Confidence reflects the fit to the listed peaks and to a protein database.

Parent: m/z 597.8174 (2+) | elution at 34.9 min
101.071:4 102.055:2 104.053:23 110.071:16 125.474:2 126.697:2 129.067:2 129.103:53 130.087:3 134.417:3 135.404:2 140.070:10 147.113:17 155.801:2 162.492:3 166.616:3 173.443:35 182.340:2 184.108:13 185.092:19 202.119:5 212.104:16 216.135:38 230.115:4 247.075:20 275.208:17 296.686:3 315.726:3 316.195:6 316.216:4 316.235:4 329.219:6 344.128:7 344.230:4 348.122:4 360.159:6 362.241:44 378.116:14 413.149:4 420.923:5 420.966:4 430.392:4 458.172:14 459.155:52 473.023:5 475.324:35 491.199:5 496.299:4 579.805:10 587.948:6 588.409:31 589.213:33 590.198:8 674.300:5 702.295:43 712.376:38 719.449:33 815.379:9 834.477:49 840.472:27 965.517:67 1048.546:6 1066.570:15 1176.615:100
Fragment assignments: y1 +K = 147.11, y2 +K = 275.21, y3 +S = 362.24, y4 +I = 475.32, y5 +I = 588.41, y6 +M = 719.45, y7 +D = 834.48, y8 +M = 965.52, y9 +T = 1066.57, b2 +QT = 230.12, y1-H2O = 129.10, y1-NH3 = 130.09, y3-H2O = 344.23, y9-H2O = 1048.55, b2-H2O = 212.10, b3-NH3 = 344.13, b4-H2O = 458.17, b4-NH3 = 459.16, b5-H2O = 589.21, b5-NH3 = 590.20, b6-H2O = 702.30, b7-H2O = 815.38, a1 = 101.07, a2 = 202.12, internal SK = 216.14, internal MD = 247.08, internal ISK = 329.22, internal TMD = 348.12, internal DMI = 360.16, internal MDM = 378.12, internal MDMI = 491.20, M immonium = 104.05
First choice: QTMDMIISKK
Confidence: secure
Mods: none
Calculated monoisotopic mass: 1193.6148 Da
Share of listed intensity explained: 66%

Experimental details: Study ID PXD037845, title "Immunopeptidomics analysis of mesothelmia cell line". Material from Homo sapiens was analysed. No enzymatic digestion preceded the measurement of these peptides. MS/MS acquired on Orbitrap Fusion.